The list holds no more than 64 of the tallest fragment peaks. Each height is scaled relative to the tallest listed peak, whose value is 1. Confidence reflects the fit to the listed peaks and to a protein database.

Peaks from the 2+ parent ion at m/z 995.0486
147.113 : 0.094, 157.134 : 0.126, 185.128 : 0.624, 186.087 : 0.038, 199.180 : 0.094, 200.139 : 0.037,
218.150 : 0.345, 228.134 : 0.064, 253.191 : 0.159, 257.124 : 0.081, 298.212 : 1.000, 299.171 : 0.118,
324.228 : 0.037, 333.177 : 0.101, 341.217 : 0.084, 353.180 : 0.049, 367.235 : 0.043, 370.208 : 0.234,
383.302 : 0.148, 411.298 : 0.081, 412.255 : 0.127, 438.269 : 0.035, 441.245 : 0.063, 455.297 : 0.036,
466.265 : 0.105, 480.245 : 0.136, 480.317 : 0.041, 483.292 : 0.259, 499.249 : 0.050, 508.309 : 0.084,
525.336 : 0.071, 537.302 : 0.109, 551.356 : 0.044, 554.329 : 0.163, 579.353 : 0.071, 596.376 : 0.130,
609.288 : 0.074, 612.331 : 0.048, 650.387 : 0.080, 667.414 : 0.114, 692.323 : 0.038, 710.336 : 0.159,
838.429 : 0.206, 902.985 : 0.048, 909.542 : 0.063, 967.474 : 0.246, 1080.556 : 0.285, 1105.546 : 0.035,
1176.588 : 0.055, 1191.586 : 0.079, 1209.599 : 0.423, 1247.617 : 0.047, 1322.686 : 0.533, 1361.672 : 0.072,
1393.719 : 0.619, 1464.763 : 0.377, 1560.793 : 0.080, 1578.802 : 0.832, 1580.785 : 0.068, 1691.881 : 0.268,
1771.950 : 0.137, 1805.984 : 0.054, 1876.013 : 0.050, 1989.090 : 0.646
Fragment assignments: y1 147.113, y2 218.150, y3 333.177, y4 480.245, y5 609.288, y6 710.336, y7 838.429, y8 967.474, y9 1080.556, y10 1209.599, y11 1322.686, y12 1393.719, y13 1464.763, y14 1578.802, y15 1691.881, y16^2+ 902.985, y17 1876.013, b2 185.128, b3 298.212, b4 411.298, b5 525.336, b6 596.376, b7 667.414, b9 909.542, b16 1771.950, y2-H2O 200.139, y6-H2O 692.323, y10-H2O 1191.586, y14-H2O 1560.793, b5-NH3 508.309, b6-NH3 579.353, b7-NH3 650.387, a2 157.134, a4 383.302, precursor 1989.090, int. NA 186.087, int. IN 228.134, int. NAA 257.124, int. INA 299.171, int. LIN 341.217, int. INAA 370.208, int. ALIN 412.255
Top candidate: IALINAALEIEKTEFDAK (99%)
Chemical formula: C90H149N21O29
Share of listed intensity explained: 85%
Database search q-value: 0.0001
From protein: Archaeal thermosome (thsA, A0A060HVX6)
Protein positions: 243-260
Species: Nitrososphaera viennensis
Residues whose order the peaks leave open: none

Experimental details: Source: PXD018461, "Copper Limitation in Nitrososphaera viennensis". The sample is from Nitrososphaera viennensis EN76. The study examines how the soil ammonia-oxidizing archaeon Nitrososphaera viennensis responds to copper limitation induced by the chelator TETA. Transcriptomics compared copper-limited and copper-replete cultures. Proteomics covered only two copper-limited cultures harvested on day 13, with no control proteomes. The sample: strain: EN76; material: cells; treatment: copper limitation (TETA chelator); time: 13 days; extract: TRIzol protein extract. Enzymatic digestion was performed using trypsin. Which instrument? Q Exactive Plus. These are deconvoluted peaks, so an ion of higher charge, the precursor included, can appear at its 1+ m/z.